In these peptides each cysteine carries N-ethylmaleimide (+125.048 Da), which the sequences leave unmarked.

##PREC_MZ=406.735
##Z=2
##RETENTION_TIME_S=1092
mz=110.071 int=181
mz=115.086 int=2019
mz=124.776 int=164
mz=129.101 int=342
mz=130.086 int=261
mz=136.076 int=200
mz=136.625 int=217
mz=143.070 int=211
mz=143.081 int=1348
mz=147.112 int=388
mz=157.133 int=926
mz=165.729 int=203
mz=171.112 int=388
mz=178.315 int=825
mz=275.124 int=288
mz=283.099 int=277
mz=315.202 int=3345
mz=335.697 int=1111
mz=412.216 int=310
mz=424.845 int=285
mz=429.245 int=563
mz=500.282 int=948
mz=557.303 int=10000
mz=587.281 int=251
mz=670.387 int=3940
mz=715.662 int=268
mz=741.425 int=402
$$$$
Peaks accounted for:
147.112: y1 +K
315.202: y3 +PA
429.245: y4 +N
500.282: y5 +A
557.303: y6 +G
670.387: y7 +I
335.697: y7 2+
741.425: y8 +A
143.081: b2 +AA
129.101: y1-H2O
130.086: y1-NH3
412.216: y4-NH3
115.086: a2
171.112: int(IG)
ID: AAIGANPAK 99%
Modifications: none | Molecular formula: C35H61N11O11 | Calculated monoisotopic mass: 811.4552 Da | Explained intensity: 86% | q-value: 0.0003

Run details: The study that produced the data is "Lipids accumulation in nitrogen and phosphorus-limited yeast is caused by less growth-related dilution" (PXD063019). Organisms in this study: Yarrowia lipolytica and Rhodotorula toruloides. Experimental condition: strain: IFO0880; material: cells; method: label-free data-dependent acquisition, Orbitrap Fusion Lumos. Proteins were cut into peptides with trypsin. Fragmentation = HCD.